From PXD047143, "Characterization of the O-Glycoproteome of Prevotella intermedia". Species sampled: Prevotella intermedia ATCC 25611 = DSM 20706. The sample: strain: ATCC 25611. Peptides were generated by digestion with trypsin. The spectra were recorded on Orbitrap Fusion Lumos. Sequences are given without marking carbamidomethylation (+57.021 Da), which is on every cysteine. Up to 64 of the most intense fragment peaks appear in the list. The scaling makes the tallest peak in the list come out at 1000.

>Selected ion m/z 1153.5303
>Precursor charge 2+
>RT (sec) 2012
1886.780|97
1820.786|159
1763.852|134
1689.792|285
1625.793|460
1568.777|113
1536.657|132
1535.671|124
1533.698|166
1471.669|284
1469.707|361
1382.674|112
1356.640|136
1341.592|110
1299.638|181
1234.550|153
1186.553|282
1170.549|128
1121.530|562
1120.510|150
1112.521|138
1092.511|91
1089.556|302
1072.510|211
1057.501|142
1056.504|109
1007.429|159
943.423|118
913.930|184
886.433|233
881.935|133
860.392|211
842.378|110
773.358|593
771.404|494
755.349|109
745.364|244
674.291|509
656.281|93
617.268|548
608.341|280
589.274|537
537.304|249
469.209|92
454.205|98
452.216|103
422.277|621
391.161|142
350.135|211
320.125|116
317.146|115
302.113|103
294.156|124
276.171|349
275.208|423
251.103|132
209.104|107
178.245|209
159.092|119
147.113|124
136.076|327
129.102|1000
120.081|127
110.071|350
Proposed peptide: YSSAAHGVSM[Oxidation]LNWDYADFKK
Estimated confidence: 99%
PTMs: oxidation on M10
Monoisotopic mass: 2305.0474 Da
Matched intensity: 89%
Cleavages seen: 16 of 19
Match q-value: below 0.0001
Observed mass: 2305.046 Da
Stretches of unproven order: Y1-S2, S3-A5
Marked peaks:
| m/z | ion |
|---|---|
| 110.071 | imm H |
| 120.081 | imm F |
| 129.102 | y1-H2O |
| 136.076 | imm Y |
| 147.113 | y1 |
| 159.092 | imm W |
| 209.104 | int(AH) |
| 251.103 | b2 |
| 275.208 | y2 |
| 276.171 | int(FK) |
| 294.156 | int(HGV) |
| 302.113 | int(WD) |
| 317.146 | int(SSAA) |
| 320.125 | b3-H2O |
| 350.135 | int(DYA) |
| 391.161 | b4-H2O |
| 422.277 | y3 |
| 537.304 | y4 |
| 589.274 | a6 |
| 608.341 | y5 |
| 617.268 | b6 |
| 656.281 | b7-H2O |
| 674.291 | b7 |
| 745.364 | a8 |
| 755.349 | b8-H2O |
| 771.404 | y6 |
| 773.358 | b8 |
| 842.378 | b9-H2O |
| 860.392 | b9 |
| 881.935 | y15-CH4SO^2 |
| 886.433 | y7 |
| 913.930 | y15^2 |
| 943.423 | b10-CH4SO |
| 1007.429 | b10 |
| 1072.510 | y8 |
| 1092.511 | a11 |
| 1120.510 | b11 |
| 1121.530 | p-CH4SO^2 |
| 1170.549 | b12-CH4SO |
| 1186.553 | y9 |
| 1234.550 | b12 |
| 1299.638 | y10 |
| 1356.640 | b13-CH4SO |
| 1382.674 | y11-CH4SO |
| 1469.707 | y12-CH4SO |
| 1471.669 | b14-CH4SO |
| 1533.698 | y12 |
| 1535.671 | b14 |
| 1568.777 | y13-CH4SO |
| 1625.793 | y14-CH4SO |
| 1689.792 | y14 |
| 1820.786 | b17-CH4SO |